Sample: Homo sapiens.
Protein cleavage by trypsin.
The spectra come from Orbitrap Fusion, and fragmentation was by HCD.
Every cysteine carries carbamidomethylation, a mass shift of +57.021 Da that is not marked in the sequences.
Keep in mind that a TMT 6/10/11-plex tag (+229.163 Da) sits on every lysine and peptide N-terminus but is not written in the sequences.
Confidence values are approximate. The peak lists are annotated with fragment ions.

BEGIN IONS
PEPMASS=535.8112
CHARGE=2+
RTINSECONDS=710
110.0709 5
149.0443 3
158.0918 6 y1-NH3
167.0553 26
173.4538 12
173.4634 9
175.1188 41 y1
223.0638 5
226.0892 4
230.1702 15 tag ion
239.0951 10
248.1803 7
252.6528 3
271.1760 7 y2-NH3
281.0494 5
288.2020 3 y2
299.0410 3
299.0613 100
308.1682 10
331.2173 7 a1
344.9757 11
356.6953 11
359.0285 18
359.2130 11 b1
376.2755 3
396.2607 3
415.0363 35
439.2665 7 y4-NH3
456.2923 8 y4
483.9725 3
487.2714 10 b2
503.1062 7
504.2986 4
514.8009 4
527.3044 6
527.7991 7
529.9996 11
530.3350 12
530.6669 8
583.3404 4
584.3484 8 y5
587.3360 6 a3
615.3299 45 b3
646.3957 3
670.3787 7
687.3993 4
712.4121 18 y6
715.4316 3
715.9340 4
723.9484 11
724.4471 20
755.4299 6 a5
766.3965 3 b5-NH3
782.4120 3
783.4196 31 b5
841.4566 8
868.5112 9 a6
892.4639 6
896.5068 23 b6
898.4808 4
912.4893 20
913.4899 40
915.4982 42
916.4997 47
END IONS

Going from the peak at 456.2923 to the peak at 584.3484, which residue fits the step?
Spacing 128.0561 -> glutamine (Q), residue mass 128.0586.

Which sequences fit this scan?
EQQPALR 98%

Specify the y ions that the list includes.
y1, y2, y4, y5 and y6.

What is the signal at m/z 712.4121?
m/z 712.4121 corresponds to y6, i.e. the last 6 residues (QQPALR), charge 1+.

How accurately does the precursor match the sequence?
The error is -0.4 ppm, given a calculated m/z of 535.8114.

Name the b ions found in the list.
b1, b2, b3, b5 and b6.